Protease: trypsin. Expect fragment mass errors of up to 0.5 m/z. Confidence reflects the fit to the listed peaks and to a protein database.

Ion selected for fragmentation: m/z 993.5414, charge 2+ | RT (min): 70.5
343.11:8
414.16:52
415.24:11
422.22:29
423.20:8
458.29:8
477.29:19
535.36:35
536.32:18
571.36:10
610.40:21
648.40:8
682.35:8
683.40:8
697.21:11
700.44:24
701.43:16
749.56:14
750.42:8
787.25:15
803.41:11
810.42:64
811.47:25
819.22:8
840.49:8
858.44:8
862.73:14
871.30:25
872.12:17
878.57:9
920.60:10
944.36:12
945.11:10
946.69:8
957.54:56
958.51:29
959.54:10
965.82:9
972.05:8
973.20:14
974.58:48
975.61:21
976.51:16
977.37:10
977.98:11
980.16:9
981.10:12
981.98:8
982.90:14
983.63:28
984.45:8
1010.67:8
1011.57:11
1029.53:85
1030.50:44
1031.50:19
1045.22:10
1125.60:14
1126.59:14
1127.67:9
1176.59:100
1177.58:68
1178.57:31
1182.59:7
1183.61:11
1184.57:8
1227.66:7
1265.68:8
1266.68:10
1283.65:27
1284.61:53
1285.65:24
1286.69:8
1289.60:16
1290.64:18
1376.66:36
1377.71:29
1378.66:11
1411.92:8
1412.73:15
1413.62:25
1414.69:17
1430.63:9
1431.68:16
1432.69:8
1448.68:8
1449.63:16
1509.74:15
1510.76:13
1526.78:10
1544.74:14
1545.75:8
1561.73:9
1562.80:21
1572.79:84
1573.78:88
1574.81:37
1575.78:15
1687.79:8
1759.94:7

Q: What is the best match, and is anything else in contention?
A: VKADPVSIFPENLVGSWK
Posterior probability: 99%

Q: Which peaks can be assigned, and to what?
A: b4 (414.16), b4 M+1 (415.24), y4 (477.29), b6 (610.40), b7 (697.21), y7 (803.41), b8 (810.42), b8 M+1 (811.47), b17++ (920.60), b9 (957.54), b9 M+1 (958.51), y9 (1029.53), y9 M+1 (1030.50), y10 (1176.59), y10 M+1 (1177.58), b11 (1183.61), b11 M+1 (1184.57), y11 (1289.60), y12 (1376.66), y12 M+1 (1377.71), b14 (1509.74), b14 M+1 (1510.76), y14 (1572.79), y14 M+1 (1573.78), y15 (1687.79)

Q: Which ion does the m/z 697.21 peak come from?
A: mz=697.21; ion=b7; description=the first 7 residues (VKADPVS), charge 1+

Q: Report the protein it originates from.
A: Predicted membrane protein (NCTC8185_01131, A0A837KXQ9, Streptococcus agalactiae), residues 417 to 434 (not unique: other genes encoding it, 4).